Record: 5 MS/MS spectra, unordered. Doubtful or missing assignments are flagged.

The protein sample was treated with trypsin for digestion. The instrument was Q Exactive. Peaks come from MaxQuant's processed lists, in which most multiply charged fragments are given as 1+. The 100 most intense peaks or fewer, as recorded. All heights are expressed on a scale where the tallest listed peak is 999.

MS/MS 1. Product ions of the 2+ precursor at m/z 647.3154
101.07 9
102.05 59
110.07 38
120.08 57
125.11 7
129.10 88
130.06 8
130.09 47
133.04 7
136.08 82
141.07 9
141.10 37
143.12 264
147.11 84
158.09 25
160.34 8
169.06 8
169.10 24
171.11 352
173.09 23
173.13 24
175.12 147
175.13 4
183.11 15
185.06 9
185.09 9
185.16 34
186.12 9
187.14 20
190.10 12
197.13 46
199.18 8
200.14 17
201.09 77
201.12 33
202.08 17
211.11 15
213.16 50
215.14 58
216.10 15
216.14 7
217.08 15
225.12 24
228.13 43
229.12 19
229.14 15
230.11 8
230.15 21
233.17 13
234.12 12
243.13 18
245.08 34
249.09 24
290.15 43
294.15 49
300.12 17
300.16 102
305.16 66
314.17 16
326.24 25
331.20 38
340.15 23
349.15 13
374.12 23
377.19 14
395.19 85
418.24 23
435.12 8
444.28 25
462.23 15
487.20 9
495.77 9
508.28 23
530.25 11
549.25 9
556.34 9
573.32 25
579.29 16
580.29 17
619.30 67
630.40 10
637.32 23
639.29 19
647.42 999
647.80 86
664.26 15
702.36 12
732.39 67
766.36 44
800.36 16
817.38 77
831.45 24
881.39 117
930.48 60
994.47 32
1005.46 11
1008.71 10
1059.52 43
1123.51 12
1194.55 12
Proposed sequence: none found
Observed mass: 1292.616 Da

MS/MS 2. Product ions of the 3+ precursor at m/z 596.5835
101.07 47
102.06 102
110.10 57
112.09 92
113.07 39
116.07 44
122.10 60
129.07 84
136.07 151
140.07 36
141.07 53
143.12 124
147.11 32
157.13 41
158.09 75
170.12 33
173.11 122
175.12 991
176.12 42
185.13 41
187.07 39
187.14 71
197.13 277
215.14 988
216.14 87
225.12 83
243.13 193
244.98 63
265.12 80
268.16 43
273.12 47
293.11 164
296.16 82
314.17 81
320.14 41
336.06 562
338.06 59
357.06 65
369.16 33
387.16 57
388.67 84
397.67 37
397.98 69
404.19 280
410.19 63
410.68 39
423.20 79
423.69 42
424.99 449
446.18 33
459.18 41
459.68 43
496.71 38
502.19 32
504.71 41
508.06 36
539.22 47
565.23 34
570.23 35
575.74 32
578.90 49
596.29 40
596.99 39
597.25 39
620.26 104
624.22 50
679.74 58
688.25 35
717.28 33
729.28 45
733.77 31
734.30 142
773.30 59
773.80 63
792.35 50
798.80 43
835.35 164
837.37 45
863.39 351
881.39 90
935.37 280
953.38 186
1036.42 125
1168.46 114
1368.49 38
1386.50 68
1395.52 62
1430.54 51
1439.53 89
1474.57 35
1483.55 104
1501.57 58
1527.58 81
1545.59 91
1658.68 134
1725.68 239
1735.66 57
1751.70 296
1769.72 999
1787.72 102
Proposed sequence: ELAVQSATDTNTDNDR with a calcium ion in place of two protons (+37.947 Da); the site is not settled
Confidence in the match: 90%
Alternative assignments: n/a
Observed mass: 1786.729 Da
Matched peaks: 175.12 -> y1, 215.14 -> a2, 404.19 -> y3, 935.37 -> b9-H2O, 243.13 -> b2, 953.38 -> b9, 835.35 -> y7, 734.30 -> y6, 1658.68 -> y15, 1036.42 -> b10-H2O, 1168.46 -> b11, 620.26 -> y5, 102.06 -> a1, 1787.72 -> precursor, 112.09 -> R-NH3 immonium, 1545.59 -> y14, 216.14 -> a2+i, 225.12 -> b2-H2O, 296.16 -> b3-H2O, 314.17 -> b3, 1527.58 -> y14-H2O, 158.09 -> y1-NH3, 773.80 -> y14^2+i, 773.30 -> y14^2, 679.74 -> y12-NH3^2, 387.16 -> y3-NH3, 624.22 -> y11^2, 273.12 -> y2-NH3, 101.07 -> Q immonium, 729.28 -> y13-NH3^2, 176.12 -> y1+i, 185.13 -> LA internal, 157.13 -> LA-CO internal, 688.25 -> y12^2, 1474.57 -> y13, 717.28 -> y6-NH3, 502.19 -> y4-NH3

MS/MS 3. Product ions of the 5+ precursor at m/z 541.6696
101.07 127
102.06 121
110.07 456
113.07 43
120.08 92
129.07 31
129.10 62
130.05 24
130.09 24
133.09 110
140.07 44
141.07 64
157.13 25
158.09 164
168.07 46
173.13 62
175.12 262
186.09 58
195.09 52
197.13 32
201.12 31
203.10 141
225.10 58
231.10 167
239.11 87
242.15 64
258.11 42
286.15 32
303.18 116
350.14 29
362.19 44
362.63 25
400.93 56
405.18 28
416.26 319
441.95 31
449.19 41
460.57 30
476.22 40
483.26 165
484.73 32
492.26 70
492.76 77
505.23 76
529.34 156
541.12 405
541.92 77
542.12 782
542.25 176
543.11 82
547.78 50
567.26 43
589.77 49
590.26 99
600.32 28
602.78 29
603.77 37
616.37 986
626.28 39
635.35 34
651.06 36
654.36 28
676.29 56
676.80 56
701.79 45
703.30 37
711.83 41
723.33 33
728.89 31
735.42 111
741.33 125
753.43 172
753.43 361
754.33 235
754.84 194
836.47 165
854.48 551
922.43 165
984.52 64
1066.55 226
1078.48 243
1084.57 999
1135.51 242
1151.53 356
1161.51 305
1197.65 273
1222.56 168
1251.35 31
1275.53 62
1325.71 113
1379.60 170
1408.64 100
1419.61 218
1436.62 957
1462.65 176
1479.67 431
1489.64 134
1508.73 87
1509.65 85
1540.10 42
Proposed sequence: NAQDGISLIQTAEGALTETHSILQR with a calcium ion in place of two protons (+37.947 Da); the site is not settled
Confidence in the match: 90%
Alternative assignments: n/a
Observed mass: 2703.312 Da
Matched peaks: 1084.57 -> y9, 616.37 -> y5, 1436.62 -> b14, 854.48 -> y7, 110.07 -> H immonium, 753.43 -> y6, 416.26 -> y3, 1161.51 -> b11-H2O, 1197.65 -> y10, 175.12 -> y1, 1078.48 -> b10, 1066.55 -> y9-H2O, 1419.61 -> b14-NH3, 1379.60 -> b13, 231.10 -> TE internal, 483.26 -> y8-H2O^2, 836.47 -> y7-H2O, 158.09 -> a2, 529.34 -> y4, 203.10 -> TE-CO internal, 1489.64 -> b15-H2O, 101.07 -> Q immonium, 102.06 -> E immonium, 303.18 -> y2, 1325.71 -> y12, 735.42 -> y6-H2O, 1408.64 -> a14, 239.11 -> TH internal, 492.76 -> y8^2+i, 492.26 -> y8^2, 242.15 -> IQ internal, 173.13 -> IS-CO internal, 186.09 -> b2, 225.10 -> HS internal, 258.11 -> AEG internal, 286.15 -> a3, 201.12 -> IS internal, 129.07 -> GA internal, 654.36 -> y12-H2O^2

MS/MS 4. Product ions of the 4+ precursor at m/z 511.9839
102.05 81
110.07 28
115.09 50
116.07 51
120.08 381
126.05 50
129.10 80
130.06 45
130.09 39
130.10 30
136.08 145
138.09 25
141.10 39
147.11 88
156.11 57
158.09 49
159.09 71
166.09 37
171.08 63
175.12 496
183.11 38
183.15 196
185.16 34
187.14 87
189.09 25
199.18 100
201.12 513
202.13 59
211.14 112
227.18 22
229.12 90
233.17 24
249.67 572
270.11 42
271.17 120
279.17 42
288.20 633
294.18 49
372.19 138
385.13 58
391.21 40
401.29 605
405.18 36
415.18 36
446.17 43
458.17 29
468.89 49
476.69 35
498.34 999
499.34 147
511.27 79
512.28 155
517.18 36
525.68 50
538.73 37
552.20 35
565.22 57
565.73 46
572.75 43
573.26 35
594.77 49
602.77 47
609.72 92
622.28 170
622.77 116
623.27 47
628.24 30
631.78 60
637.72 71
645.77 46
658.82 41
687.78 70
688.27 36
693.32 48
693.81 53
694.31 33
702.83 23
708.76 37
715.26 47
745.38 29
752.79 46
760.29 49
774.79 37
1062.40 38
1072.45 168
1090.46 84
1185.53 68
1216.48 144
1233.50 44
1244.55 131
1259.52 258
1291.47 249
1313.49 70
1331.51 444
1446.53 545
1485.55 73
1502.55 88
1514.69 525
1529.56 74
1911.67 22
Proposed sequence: DLLNEYEFPGDDTPIIR + a calcium ion in place of two protons (+37.947 Da) (site open)
Confidence in the match: 90%
Alternative assignments: n/a
Observed mass: 2043.906 Da
Matched peaks: 498.34 -> y4, 288.20 -> y2, 401.29 -> y3, 249.67 -> y4^2, 1446.53 -> b12, 201.12 -> a2, 175.12 -> y1, 1331.51 -> b11, 120.08 -> F immonium, 183.15 -> PI-CO internal, 499.34 -> y4+i, 136.08 -> Y immonium, 1216.48 -> b10, 271.17 -> y2-NH3, 211.14 -> PI internal, 199.18 -> LL-CO internal, 229.12 -> b2, 102.05 -> E immonium, 1529.56 -> b13-H2O, 1313.49 -> b11-H2O, 202.13 -> a2+i, 385.13 -> PGDD internal, 158.09 -> y1-NH3, 270.11 -> PGD internal, 1062.40 -> b8, 227.18 -> LL internal

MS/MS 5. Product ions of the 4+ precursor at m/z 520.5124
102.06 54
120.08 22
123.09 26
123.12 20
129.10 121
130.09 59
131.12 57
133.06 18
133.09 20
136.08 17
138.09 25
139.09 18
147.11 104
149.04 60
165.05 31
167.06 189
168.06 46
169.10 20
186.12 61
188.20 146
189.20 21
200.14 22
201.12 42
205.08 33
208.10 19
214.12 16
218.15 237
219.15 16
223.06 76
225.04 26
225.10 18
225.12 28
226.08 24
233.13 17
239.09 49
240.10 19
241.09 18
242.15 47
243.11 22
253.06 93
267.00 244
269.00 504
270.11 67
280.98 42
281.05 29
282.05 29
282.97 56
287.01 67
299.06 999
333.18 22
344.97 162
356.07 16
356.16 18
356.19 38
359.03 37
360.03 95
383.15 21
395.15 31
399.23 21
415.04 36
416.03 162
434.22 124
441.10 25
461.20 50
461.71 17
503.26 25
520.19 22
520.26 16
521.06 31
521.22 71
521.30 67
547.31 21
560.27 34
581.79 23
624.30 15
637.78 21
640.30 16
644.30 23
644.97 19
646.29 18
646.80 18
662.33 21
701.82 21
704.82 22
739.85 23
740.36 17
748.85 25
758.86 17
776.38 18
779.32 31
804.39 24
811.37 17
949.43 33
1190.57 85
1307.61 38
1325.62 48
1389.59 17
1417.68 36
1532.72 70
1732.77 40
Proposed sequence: IQNVEGIEVVAINDLTDAK plus a calcium ion in place of two protons (+37.947 Da), site not determined
Confidence in the match: 90%
Alternative assignments: n/a
Observed mass: 2078.020 Da
Matched peaks: 218.15 -> y2, 434.22 -> y4, 129.10 -> y1-H2O, 147.11 -> y1, 1190.57 -> b11, 1532.72 -> b14, 130.09 -> y1-NH3, 102.06 -> E immonium, 1325.62 -> y12, 242.15 -> b2, 201.12 -> y2-NH3, 1307.61 -> y12-H2O, 356.19 -> b3, 1417.68 -> b13, 225.12 -> b2-NH3, 804.39 -> y15-NH3^2, 739.85 -> y14-NH3^2, 333.18 -> y3, 200.14 -> y2-H2O, 662.33 -> y6, 547.31 -> y5, 776.38 -> y7, 219.15 -> y2+i, 624.30 -> b6-NH3